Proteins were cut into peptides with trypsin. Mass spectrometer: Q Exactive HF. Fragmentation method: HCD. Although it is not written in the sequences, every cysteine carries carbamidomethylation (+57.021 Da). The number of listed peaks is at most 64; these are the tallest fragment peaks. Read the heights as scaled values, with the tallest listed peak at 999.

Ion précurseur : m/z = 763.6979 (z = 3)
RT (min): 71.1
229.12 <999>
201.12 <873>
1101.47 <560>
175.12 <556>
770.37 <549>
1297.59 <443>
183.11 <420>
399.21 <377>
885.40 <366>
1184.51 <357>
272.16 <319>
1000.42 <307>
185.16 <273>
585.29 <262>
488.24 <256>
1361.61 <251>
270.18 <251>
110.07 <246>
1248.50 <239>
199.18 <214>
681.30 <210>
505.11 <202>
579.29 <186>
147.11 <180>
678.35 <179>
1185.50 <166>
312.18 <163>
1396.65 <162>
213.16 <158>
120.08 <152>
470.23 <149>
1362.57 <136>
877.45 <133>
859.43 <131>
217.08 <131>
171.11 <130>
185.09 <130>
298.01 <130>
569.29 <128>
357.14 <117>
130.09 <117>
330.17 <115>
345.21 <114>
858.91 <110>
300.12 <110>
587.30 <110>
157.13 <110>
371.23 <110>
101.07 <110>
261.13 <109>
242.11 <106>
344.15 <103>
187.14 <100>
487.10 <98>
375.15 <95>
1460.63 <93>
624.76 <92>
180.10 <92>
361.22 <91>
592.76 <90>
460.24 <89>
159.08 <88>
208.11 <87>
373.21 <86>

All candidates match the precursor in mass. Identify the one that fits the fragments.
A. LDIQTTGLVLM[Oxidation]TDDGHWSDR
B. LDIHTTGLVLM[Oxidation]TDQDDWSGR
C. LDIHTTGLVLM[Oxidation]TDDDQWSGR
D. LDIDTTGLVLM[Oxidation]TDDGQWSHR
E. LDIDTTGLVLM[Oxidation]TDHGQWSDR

Candidate D. Series b and y, matched ions: 2 for A, 2 for B, 2 for C, 12 for D and 10 for E.

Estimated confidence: firm, 99%
Ions assigned: b_2 (229.12); a_2 (201.12); y_9 (1101.47); y_1 (175.12); y_6 (770.37); y_11-CH4SO (1297.59); y_3 (399.21); y_7 (885.40); y_10-CH4SO (1184.51); internal-TGL (272.16); y_8 (1000.42); internal-LV-CO (185.16); y_4 (585.29); internal-GLV (270.18); immonium H (110.07); y_10 (1248.50); y_11^2+ (681.30); y_2 (312.18); y_12-CH4SO (1396.65); internal-LV (213.16); internal-DT (217.08); internal-GL (171.11); internal-IDT (330.17); internal-TGLV (371.23); immonium Q (101.07); internal-LM[Oxidation] (261.13); internal-DID (344.15); internal-DTTG (375.15); y_10^2+ (624.76); y_10-CH4SO^2+ (592.76); internal-TG (159.08); internal-TTGL (373.21)